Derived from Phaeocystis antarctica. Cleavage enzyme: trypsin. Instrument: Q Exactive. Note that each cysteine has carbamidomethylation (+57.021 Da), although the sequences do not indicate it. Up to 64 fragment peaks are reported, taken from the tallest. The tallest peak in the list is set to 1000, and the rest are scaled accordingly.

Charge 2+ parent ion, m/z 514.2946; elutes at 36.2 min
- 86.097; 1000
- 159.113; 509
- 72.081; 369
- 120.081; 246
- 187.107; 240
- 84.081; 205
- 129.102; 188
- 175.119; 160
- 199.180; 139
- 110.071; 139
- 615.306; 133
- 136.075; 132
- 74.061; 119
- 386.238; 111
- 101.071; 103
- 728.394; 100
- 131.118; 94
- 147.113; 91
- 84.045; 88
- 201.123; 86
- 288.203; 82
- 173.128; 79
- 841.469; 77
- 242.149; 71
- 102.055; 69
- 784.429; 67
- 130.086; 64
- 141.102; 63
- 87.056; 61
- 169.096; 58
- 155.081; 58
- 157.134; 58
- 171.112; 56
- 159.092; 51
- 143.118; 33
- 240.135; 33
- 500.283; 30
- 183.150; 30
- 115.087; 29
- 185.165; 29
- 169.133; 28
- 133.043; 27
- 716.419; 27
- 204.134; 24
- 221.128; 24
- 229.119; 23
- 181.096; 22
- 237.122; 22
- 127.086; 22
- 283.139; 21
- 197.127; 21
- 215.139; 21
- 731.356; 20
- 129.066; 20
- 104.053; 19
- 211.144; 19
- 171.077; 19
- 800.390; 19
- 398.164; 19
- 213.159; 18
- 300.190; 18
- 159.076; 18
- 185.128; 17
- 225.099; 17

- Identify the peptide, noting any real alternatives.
  SVLIDNPAAK - very strong

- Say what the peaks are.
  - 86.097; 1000 [Imm-L/I]
- 159.113; 509 [a2+]
- 72.081; 369 [Imm-V]
- 120.081; 246 [unknown]
- 187.107; 240 [b2+]
- 84.081; 205 [Imm-K-NH3]
- 129.102; 188 [y1-H2O+]
- 175.119; 160 [unknown]
- 199.180; 139 [unknown]
- 110.071; 139 [unknown]
- 615.306; 133 [y6+]
- 136.075; 132 [unknown]
- 74.061; 119 [unknown]
- 386.238; 111 [y4+]
- 101.071; 103 [unknown]
- 728.394; 100 [y7+]
- 131.118; 94 [unknown]
- 147.113; 91 [y1+]
- 84.045; 88 [unknown]
- 201.123; 86 [y2-NH3+]
- 288.203; 82 [unknown]
- 173.128; 79 [unknown]
- 841.469; 77 [y8+]
- 242.149; 71 [unknown]
- 102.055; 69 [unknown]
- 784.429; 67 [unknown]
- 130.086; 64 [y1-NH3+]
- 141.102; 63 [unknown]
- 87.056; 61 [Imm-N]
- 169.096; 58 [b2-H2O+]
- 155.081; 58 [unknown]
- 157.134; 58 [unknown]
- 171.112; 56 [unknown]
- 159.092; 51 [unknown]
- 143.118; 33 [unknown]
- 240.135; 33 [internal PAA]
- 500.283; 30 [y5+]
- 183.150; 30 [unknown]
- 115.087; 29 [unknown]
- 185.165; 29 [internal VL-CO]
- 169.133; 28 [unknown]
- 133.043; 27 [unknown]
- 716.419; 27 [unknown]
- 204.134; 24 [unknown]
- 221.128; 24 [unknown]
- 229.119; 23 [internal ID]
- 181.096; 22 [unknown]
- 237.122; 22 [unknown]
- 127.086; 22 [unknown]
- 283.139; 21 [internal NPA]
- 197.127; 21 [unknown]
- 215.139; 21 [unknown]
- 731.356; 20 [unknown]
- 129.066; 20 [unknown]
- 104.053; 19 [unknown]
- 211.144; 19 [unknown]
- 171.077; 19 [unknown]
- 800.390; 19 [unknown]
- 398.164; 19 [internal DNPA]
- 213.159; 18 [internal VL]
- 300.190; 18 [b3+]
- 159.076; 18 [unknown]
- 185.128; 17 [unknown]
- 225.099; 17 [unknown]